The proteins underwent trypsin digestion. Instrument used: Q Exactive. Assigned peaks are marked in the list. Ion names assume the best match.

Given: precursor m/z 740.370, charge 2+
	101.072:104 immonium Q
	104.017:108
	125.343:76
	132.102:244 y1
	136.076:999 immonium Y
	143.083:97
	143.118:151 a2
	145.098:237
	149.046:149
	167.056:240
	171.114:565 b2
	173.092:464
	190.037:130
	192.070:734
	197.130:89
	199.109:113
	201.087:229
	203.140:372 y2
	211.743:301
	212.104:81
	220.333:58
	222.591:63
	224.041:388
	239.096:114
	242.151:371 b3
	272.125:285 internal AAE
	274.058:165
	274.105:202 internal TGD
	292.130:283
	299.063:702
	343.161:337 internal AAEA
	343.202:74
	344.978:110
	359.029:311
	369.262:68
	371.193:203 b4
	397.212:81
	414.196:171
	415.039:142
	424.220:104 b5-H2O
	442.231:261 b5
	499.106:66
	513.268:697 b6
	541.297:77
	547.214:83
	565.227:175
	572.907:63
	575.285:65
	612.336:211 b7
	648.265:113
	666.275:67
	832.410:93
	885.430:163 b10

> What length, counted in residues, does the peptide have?
It has 15 residues.

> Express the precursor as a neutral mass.
Computed: 1478.725 Da. Method: (m/z − 1.00728) × 2.

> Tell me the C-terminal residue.
The residue is leucine or isoleucine (L/I).

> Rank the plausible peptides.
1. VAAEAAVTGDYQTAL [0.99]

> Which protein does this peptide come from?
Probable 6-phospho-beta-glucosidase (licH, P46320), residues 389 to 403.

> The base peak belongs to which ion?
The signal at m/z 136.076 corresponds to immonium Y, namely the immonium ion of tyrosine.